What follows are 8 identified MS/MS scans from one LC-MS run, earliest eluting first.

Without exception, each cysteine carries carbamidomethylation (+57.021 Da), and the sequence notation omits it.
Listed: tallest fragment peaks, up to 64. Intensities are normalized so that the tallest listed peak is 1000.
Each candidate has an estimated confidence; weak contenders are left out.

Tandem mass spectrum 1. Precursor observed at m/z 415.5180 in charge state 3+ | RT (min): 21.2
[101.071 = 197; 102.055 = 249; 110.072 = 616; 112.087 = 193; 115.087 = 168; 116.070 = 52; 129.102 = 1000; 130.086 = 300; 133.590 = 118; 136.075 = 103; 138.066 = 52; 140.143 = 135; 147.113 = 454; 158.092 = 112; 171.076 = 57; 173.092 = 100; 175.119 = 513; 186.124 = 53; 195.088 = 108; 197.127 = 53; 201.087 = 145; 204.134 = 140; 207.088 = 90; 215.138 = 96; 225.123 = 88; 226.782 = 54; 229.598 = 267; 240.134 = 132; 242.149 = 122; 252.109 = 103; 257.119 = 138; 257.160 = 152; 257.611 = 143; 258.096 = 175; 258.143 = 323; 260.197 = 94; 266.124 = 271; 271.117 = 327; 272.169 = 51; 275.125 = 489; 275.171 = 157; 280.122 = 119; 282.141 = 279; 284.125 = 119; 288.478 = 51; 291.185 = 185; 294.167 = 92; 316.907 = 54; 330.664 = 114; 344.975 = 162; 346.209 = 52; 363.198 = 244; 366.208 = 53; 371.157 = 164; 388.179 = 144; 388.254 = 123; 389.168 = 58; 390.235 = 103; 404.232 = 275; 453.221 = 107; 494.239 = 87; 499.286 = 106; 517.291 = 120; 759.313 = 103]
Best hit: HHNS(+79.97)TAELQK
Reliability: 0.95
Other candidates: HHNST(+79.97)AELQK, probability 0.05
Interpreted peaks (top candidate):
- y1, 147.113
- y2, 275.171
- y3, 388.254
- b2, 275.125
- b2^2+, 138.066
- b3, 389.168
- b3^2+, 195.088
- y1-18, 129.102
- y1-17, 130.086
- y2-18, 257.160
- y2-17, 258.143
- y4-18, 499.286
- b3-18, 371.157
- b4-98^2+, 229.598
- b5-98^2+, 280.122
- b7-98, 759.313
- imm(Q), 101.071
- imm(E), 102.055
- imm(H), 110.072

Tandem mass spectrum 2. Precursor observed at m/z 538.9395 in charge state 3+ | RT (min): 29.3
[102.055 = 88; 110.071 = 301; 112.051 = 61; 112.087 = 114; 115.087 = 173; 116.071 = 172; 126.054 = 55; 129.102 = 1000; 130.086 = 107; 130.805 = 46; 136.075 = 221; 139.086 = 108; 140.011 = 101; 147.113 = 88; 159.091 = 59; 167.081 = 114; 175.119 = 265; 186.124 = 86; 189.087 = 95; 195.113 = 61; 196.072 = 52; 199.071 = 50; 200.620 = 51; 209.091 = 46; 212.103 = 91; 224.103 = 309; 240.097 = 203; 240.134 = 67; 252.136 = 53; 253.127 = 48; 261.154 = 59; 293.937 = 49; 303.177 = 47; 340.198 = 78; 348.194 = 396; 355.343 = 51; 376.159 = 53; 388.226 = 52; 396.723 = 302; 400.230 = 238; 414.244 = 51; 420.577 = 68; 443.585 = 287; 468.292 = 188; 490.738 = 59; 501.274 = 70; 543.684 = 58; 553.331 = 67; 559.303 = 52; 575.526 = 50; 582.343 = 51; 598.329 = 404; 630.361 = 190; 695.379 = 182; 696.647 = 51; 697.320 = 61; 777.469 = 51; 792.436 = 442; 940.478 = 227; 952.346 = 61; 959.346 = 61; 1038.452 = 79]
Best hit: TSS(+79.97)PGGKKPPPTPQR
Reliability: 0.95
Interpreted peaks:
- y1, 175.119
- y2, 303.177
- y3, 400.230
- y3^2+, 200.620
- y4, 501.274
- y5, 598.329
- y6, 695.379
- y6^2+, 348.194
- y7, 792.436
- y7^2+, 396.723
- y10^2+, 553.331
- y12^2+, 630.361
- y12^3+, 420.577
- b2, 189.087
- b12-98^2+, 559.303
- int PGG, 212.103
- int PGGK, 340.198
- int PGGKK, 468.292
- imm(R-17), 112.087

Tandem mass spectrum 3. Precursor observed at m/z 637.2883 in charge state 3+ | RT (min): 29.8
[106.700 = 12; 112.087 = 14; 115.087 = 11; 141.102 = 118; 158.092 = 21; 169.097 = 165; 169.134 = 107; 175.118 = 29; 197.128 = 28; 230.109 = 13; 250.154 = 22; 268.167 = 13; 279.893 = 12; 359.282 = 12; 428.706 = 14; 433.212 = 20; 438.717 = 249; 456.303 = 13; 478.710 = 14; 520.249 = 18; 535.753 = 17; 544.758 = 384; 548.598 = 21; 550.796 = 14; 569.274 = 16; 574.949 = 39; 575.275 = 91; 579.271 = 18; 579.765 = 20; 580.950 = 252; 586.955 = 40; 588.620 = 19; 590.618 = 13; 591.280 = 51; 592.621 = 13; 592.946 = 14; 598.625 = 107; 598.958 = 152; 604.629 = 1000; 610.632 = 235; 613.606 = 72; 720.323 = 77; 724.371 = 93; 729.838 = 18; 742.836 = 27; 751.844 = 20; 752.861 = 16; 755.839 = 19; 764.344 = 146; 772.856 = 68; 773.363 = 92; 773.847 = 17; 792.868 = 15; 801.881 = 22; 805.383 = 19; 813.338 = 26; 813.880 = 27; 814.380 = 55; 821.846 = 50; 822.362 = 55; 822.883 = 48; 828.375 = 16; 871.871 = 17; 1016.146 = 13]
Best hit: APVSGSRS(+79.97)PDREASGSGGR
Reliability: 0.95
Interpreted peaks:
- y1, 175.118
- y5, 433.212
- y6, 520.249
- y7, 591.280
- y8, 720.323
- y9^2+, 438.717
- y11^2+, 544.758
- y16^2+, 821.846
- y18^3+, 613.606
- b2, 169.097
- b3, 268.167
- b8, 822.362
- y1-17, 158.092
- y11-18^2+, 535.753
- y12-98^2+, 579.271
- y16-98^2+, 772.856
- y16-17^2+, 813.338
- b3-18, 250.154
- b8-98, 724.371
- a2, 141.102
- precursor-98^3+, 604.629
- int PV-28, 169.134
- int PV, 197.128
- imm(R-17), 112.087
- y16-98^2+ isotope, 773.363

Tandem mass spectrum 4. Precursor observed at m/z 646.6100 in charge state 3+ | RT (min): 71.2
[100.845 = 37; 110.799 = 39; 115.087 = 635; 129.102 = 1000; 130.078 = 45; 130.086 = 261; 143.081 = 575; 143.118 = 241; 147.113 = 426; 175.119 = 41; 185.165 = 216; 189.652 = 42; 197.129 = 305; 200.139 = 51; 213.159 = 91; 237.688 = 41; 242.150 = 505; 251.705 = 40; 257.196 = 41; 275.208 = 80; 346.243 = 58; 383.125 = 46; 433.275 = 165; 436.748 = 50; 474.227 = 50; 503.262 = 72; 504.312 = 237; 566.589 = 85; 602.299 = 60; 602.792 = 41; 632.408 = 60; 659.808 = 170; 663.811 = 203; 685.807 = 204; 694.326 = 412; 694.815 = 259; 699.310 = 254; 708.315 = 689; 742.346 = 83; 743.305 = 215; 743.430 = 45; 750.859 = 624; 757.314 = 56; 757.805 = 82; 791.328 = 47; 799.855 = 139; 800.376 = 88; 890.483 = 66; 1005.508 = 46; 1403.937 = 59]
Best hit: AAVLS(+79.97)DS(+79.97)EDEEKASAKK
Reliability: 0.99
Interpreted peaks:
- y1, 147.113
- y2, 275.208
- y3, 346.243
- y4, 433.275
- y5, 504.312
- y6, 632.408
- y8, 890.483
- y9, 1005.508
- y9^2+, 503.262
- b2, 143.081
- b3, 242.150
- y1-18, 129.102
- y1-17, 130.086
- y2-18, 257.196
- y7-18, 743.430
- y8-18^2+, 436.748
- y11-98^2+, 602.299
- y12-98^2+, 659.808
- y13-98^2+, 743.305
- y14-98^2+, 799.855
- a2, 115.087
- int VL-28, 185.165
- int KA, 200.139
- int VL, 213.159

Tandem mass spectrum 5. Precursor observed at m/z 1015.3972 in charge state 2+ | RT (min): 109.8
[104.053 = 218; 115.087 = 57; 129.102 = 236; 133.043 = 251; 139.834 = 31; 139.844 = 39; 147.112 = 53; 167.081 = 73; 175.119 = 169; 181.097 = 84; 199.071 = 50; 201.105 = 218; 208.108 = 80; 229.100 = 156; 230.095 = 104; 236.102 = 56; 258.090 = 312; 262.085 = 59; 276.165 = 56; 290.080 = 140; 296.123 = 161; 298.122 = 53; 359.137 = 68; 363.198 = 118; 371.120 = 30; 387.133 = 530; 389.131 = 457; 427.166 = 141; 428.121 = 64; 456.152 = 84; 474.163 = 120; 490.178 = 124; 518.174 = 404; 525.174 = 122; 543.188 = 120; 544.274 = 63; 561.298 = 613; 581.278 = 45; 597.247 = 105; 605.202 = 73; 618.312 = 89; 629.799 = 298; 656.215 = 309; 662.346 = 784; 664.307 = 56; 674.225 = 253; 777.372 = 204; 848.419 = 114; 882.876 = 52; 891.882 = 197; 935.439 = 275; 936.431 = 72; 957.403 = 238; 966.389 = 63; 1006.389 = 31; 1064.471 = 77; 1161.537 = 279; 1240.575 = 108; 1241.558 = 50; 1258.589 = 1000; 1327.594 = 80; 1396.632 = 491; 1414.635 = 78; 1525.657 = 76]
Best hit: MPCESS(+79.97)PPESADTPTSTR
Reliability: 0.99
Interpreted peaks:
- y1, 175.119
- y2, 276.165
- y3, 363.198
- y5, 561.298
- y6, 662.346
- y7, 777.372
- y9, 935.439
- y11, 1161.537
- y11^2+, 581.278
- y12, 1258.589
- y12^2+, 629.799
- b2, 229.100
- b3, 389.131
- b4, 518.174
- b5, 605.202
- y5-17, 544.274
- y12-18, 1240.575
- y12-17, 1241.558
- y13-98^2+, 664.307
- y14-98, 1414.635
- b3-18, 371.120
- b6-98, 674.225
- a2, 201.105
- a4, 490.178
- precursor-18^2+, 1006.389
- int PC-28, 230.095
- int PC, 258.090
- int CE-28, 262.085
- int CE, 290.080
- int PCE, 387.133
- int PCES, 474.163
- int PPESAD, 597.247
- imm(M), 104.053
- imm(C(cam)), 133.043

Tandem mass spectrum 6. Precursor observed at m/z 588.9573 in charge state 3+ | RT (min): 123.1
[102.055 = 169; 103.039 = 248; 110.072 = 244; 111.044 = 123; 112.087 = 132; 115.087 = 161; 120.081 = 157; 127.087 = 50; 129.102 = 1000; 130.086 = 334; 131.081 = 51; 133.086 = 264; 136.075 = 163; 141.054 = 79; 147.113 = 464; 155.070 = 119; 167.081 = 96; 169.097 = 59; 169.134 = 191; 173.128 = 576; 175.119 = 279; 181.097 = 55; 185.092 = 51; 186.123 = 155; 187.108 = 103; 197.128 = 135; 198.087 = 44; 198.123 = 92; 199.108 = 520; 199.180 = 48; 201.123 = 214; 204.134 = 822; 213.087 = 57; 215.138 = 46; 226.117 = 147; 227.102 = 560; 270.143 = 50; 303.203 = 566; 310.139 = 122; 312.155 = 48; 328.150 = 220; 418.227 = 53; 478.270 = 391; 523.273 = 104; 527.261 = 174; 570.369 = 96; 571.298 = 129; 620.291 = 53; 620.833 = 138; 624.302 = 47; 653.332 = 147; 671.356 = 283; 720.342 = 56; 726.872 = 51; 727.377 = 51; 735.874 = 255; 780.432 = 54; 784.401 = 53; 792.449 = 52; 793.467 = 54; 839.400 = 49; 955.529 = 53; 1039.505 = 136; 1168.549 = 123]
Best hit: VPETVADARQS(+79.97)IDVGK
Reliability: 0.99
Interpreted peaks:
- y1, 147.113
- y2, 204.134
- y3, 303.203
- y4, 418.227
- y9^2+, 527.261
- y10, 1168.549
- y11^2+, 620.291
- y13^2+, 720.342
- b2, 197.128
- y1-18, 129.102
- y1-17, 130.086
- y2-18, 186.123
- y2-17, 187.108
- y9-98, 955.529
- y9-98^2+, 478.270
- y11-98^2+, 571.298
- y12-98^2+, 620.833
- y13-98^2+, 671.356
- y14-98^2+, 735.874
- y15-98^2+, 784.401
- a2, 169.134
- int PET-18, 310.139
- int PET, 328.150
- imm(E), 102.055
- imm(R-17), 112.087

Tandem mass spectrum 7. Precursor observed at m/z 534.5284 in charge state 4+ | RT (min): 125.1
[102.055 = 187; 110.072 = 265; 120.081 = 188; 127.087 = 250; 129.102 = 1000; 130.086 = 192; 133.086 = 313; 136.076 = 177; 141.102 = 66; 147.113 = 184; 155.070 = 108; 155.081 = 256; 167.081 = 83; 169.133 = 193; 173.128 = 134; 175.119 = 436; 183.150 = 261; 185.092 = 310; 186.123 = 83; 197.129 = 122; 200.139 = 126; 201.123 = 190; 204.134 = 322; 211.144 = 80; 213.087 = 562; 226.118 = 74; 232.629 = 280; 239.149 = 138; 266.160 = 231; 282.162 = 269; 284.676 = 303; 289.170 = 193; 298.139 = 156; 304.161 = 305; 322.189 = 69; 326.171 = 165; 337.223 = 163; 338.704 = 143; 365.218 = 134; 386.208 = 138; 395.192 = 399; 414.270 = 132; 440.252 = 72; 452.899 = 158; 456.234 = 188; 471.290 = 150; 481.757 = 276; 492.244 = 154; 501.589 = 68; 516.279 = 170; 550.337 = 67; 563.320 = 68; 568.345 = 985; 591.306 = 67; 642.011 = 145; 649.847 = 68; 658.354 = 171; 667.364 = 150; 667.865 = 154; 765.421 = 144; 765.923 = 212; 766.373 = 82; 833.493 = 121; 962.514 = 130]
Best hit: LPDLS(+79.97)PVENKEHKPGPIGK
Reliability: 0.99
Interpreted peaks:
- y1, 147.113
- y2, 204.134
- y4, 414.270
- y5, 471.290
- y6, 568.345
- y6^2+, 284.676
- y8, 833.493
- y12^2+, 667.364
- y14^2+, 765.421
- b2, 211.144
- b3, 326.171
- y1-18, 129.102
- y1-17, 130.086
- y2-18, 186.123
- y12-18^2+, 658.354
- y18-98^2+, 962.514
- a2, 183.150
- int PGPI, 365.218
- imm(E), 102.055
- imm(H), 110.072
- y12^2+ isotope, 667.865
- y14^2+ isotope, 765.923

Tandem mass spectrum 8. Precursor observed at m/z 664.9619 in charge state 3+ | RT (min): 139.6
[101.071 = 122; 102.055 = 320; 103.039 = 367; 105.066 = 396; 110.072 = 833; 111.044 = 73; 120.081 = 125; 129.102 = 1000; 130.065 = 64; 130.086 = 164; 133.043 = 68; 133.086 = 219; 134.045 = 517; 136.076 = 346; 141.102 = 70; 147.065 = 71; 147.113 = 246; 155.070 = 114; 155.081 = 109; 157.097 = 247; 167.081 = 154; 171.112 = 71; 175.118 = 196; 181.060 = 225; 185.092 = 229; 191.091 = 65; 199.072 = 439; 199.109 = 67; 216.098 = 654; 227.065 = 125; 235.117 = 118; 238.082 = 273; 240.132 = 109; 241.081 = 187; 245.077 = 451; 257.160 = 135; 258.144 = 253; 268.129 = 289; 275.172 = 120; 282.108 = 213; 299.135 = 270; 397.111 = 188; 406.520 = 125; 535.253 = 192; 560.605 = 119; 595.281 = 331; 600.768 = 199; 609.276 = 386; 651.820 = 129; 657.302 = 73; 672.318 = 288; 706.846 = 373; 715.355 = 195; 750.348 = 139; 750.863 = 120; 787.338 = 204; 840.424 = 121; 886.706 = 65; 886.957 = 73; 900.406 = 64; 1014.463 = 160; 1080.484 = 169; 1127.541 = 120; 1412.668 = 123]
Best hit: SQT(+79.97)PSPSTLNIDHMEQK
Reliability: 0.95
Interpreted peaks:
- y1, 147.113
- y2, 275.172
- y4, 535.253
- y4^2+, 268.129
- y5, 672.318
- y6, 787.338
- y8, 1014.463
- y9, 1127.541
- y12, 1412.668
- y12^2+, 706.846
- y13^2+, 750.348
- b2, 216.098
- b3, 397.111
- y1-18, 129.102
- y1-17, 130.086
- y2-18, 257.160
- y2-17, 258.144
- b2-17, 199.072
- b3-98, 299.135
- imm(Q), 101.071
- imm(E), 102.055
- imm(H), 110.072

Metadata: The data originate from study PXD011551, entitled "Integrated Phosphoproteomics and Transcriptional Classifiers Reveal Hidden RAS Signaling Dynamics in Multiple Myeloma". The sample material stems from Homo sapiens. Sample details: health: multiple myeloma; strain: AMO-1; extract: phosphopeptide enrichment (Fe3+-IMAC). Digestion enzyme: trypsin. Instrument: Q Exactive Plus, HCD.